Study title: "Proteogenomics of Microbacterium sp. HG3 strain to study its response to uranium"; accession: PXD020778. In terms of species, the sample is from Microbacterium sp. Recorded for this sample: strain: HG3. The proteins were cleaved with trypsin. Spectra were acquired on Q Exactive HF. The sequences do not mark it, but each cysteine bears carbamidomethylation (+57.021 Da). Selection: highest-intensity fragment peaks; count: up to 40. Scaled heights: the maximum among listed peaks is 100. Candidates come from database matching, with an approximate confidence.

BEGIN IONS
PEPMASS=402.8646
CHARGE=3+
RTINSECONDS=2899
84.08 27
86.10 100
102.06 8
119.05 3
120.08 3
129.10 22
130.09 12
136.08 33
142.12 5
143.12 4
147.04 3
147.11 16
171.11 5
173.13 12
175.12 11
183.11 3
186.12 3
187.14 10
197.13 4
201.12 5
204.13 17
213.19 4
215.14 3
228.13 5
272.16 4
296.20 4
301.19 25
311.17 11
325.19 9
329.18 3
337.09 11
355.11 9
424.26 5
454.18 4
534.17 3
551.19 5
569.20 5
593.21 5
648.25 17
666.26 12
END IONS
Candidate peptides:
1) AVTSALNEDMR (very likely, 85%)
PTMs: none | Formula: C48H83N15O19S | Calculated monoisotopic mass: 1205.5710 Da | Precursor mass error: +0.8 ppm | Intensity explained: 30% | Cleavages seen: 3 of 10 | Neutral mass: 1205.572 Da | Order not fixed by the main ion series: A1-V2, S4-M10
Interpreted peaks: 86.10 imm. L/I; 102.06 imm. E; 143.12 a2; 171.11 b2; 175.12 y1; 272.16 b3